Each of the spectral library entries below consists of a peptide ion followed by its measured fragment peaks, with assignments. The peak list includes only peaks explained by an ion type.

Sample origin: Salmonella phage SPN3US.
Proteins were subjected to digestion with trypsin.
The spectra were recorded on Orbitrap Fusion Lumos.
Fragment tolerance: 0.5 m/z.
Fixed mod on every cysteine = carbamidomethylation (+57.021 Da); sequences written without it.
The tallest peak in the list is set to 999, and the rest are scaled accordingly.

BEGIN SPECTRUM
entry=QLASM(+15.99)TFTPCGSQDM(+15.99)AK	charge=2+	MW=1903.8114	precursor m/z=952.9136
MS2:
129.08 <451> [y1-H2O], 147.05 <231> [y1], 214.19 <999> [a2], 224.06 <180> [b2-H2O],
225.11 <525> [b2-NH3], 242.13 <589> [b2], 296.19 <446> [b3-NH3], 313.18 <550> [b3],
365.20 <374> [y3], 383.16 <204> [b4-NH3], 480.19 <246> [y4], 530.21 <207> [b5-NH3],
608.31 <176> [y5], 631.38 <254> [b6-NH3], 752.23 <261> [y7], 1009.34 <584> [y9]
END SPECTRUM
Conf.: almost certain

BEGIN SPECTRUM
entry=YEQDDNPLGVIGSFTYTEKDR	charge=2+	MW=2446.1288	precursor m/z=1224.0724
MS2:
175.17 <674> [y1], 265.12 <314> [a2], 290.16 <306> [y2], 293.16 <409> [b2],
393.20 <105> [a3], 418.26 <488> [y3], 419.29 <123> [y3 isotope], 421.18 <352> [b3],
536.17 <206> [b4], 547.29 <275> [y4], 633.18 <133> [b5-H2O], 648.26 <475> [y5],
649.27 <203> [y5 isotope], 651.16 <401> [b5], 652.20 <176> [b5 isotope], 737.35 <156> [a6 or y13++],
747.19 <186> [b6-H2O], 748.19 <402> [b6-NH3], 749.24 <192> [b6-NH3 isotope], 765.19 <372> [b6],
766.19 <180> [b6 isotope], 811.34 <323> [y6], 812.33 <180> [y6 isotope], 842.19 <482> [y15++],
845.22 <121> [b7-NH3], 862.40 <119> [b7], 912.34 <396> [y7], 913.36 <230> [y7 isotope],
956.72 <101> [y17++], 958.32 <138> [b8-NH3], 975.31 <117> [b8], 1015.23 <124> [b9-NH3],
1032.28 <128> [b9], 1059.39 <228> [y8], 1114.41 <103> [b10-NH3], 1131.41 <118> [b10],
1146.41 <192> [y9], 1203.40 <999> [y10], 1316.47 <693> [y11], 1415.56 <130> [y12],
1472.50 <252> [y13]
END SPECTRUM
Conf.: almost certain

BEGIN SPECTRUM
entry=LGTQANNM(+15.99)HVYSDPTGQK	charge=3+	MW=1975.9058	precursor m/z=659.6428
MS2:
110.08 <162> [immonium H], 129.11 <315> [y1-H2O], 143.13 <91> [a2], 147.07 <252> [y1],
171.15 <220> [b2], 244.15 <87> [a3], 272.07 <149> [b3], 332.20 <220> [y3],
382.20 <141> [b4-H2O], 400.18 <312> [b4], 471.28 <86> [b5], 492.24 <89> [b9++],
512.26 <103> [y5-H2O], 513.24 <276> [y5-NH3], 530.21 <999> [y5], 531.23 <233> [y5 isotope],
566.20 <105> [y10++], 645.37 <88> [y6], 732.35 <188> [y7], 789.35 <201> [y14++],
895.26 <363> [y8], 896.36 <80> [y8 isotope], 994.45 <149> [y9]
END SPECTRUM
Conf.: almost certain

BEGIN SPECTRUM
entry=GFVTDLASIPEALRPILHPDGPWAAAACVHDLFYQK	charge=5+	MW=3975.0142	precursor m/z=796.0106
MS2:
110.10 <186> [immonium H], 120.06 <457> [immonium F], 136.04 <175> [immonium Y], 147.13 <189> [y1],
177.10 <814> [a2], 205.14 <999> [b2], 257.15 <119> [y2-H2O], 275.22 <154> [y2],
304.17 <371> [b3], 405.29 <165> [b4], 438.21 <244> [y3], 585.30 <215> [y4],
633.27 <121> [b6], 682.60 <316> [y18+++], 698.27 <165> [y5], 792.75 <322> [p-H2O^5],
813.44 <199> [y6], 950.34 <280> [y7], 951.41 <162> [y7 isotope], 1014.71 <133> [b19++ or y18-H2O++],
1023.57 <494> [y18++], 1025.13 <974> [y27+++]
END SPECTRUM
Conf.: almost certain

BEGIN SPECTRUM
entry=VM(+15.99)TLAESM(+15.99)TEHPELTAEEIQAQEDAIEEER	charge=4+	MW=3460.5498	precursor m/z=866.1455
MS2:
110.00 <518> [immonium H], 175.10 <630> [y1], 217.19 <417> [y3++], 247.17 <565> [b2],
304.17 <330> [y2], 330.16 <378> [b3-H2O], 348.14 <492> [b3], 415.20 <285> [y3-H2O],
433.20 <590> [y3], 562.22 <765> [y4], 657.32 <349> [y5-H2O], 675.37 <521> [y5],
746.31 <629> [y6], 801.59 <259> [b14++], 852.15 <298> [b15++], 861.37 <868> [y7],
862.32 <334> [y7 isotope], 878.37 <301> [b16-H2O++ or b8-NH3], 887.48 <257> [b16++], 990.41 <999> [y8],
991.39 <314> [y8 isotope], 1016.51 <489> [b18++], 1118.40 <770> [y9], 1119.57 <351> [y9 isotope],
1189.46 <567> [y10], 1190.47 <261> [y10 isotope]
END SPECTRUM
Conf.: almost certain

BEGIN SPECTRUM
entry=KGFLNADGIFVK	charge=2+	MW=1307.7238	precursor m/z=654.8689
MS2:
120.18 <879> [immonium F], 129.13 <999> [y1-H2O], 147.02 <941> [y1], 228.19 <276> [y2-H2O],
246.14 <490> [y2], 333.22 <167> [b3], 393.25 <324> [y3], 446.26 <221> [b4],
563.30 <330> [y5], 645.77 <737> [p-H2O++], 678.34 <221> [y6], 746.35 <229> [b7],
749.32 <183> [y7], 803.39 <278> [b8], 863.41 <309> [y8], 916.40 <582> [b9],
976.46 <167> [y9], 1063.49 <337> [b10], 1162.50 <158> [b11], 1180.52 <172> [y11]
END SPECTRUM
Conf.: almost certain